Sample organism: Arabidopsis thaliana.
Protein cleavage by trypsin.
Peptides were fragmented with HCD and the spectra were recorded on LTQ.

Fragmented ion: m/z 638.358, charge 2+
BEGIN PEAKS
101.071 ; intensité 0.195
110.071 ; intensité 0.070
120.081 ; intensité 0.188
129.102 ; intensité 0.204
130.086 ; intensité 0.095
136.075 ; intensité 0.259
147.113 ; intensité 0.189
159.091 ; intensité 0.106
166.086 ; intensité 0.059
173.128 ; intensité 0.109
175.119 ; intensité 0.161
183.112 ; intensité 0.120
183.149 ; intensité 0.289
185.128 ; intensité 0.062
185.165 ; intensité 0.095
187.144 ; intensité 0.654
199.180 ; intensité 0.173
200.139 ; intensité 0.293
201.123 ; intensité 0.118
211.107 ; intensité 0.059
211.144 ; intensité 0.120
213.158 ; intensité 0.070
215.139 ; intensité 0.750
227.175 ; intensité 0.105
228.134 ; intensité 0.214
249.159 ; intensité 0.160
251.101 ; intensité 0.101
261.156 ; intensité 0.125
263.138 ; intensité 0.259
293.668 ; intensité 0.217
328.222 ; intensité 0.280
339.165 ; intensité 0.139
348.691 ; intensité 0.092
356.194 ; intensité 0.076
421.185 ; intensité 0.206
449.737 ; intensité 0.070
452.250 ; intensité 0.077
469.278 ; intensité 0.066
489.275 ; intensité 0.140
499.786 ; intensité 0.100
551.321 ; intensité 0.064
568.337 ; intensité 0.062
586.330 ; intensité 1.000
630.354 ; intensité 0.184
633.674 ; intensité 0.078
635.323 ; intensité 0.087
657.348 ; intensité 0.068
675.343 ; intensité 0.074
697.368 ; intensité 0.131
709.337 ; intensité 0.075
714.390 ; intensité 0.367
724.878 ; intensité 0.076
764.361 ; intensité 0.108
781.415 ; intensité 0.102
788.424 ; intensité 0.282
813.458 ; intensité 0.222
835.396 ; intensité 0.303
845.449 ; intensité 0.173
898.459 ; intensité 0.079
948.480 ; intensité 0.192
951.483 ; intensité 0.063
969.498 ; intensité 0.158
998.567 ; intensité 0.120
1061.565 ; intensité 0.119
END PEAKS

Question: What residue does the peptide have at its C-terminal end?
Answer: K, that is, lysine.

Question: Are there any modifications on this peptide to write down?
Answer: Yes, it has carbamidomethylation on C9.

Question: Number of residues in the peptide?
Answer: 11 residues long.

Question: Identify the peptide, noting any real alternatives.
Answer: TLLLAETIC[Carbamidomethyl]NK [90%]

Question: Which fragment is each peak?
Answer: {"147.113": "y1 +K", "261.156": "y2 +N", "421.185": "y3 +C[Carbamidomethyl]", "635.323": "y5 +TI", "764.361": "y6 +E", "835.396": "y7 +A", "948.480": "y8 +L", "1061.565": "y9 +L", "215.139": "b2 +TL", "328.222": "b3 +L", "129.102": "y1-H2O", "130.086": "y1-NH3", "187.144": "a2"}

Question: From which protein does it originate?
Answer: Putative ion channel POLLUX-like 1 (At5g02940, Q8VZM7), residues 665 to 675; it is shared, with other genes numbering 3.

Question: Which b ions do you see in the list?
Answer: b2 and b3.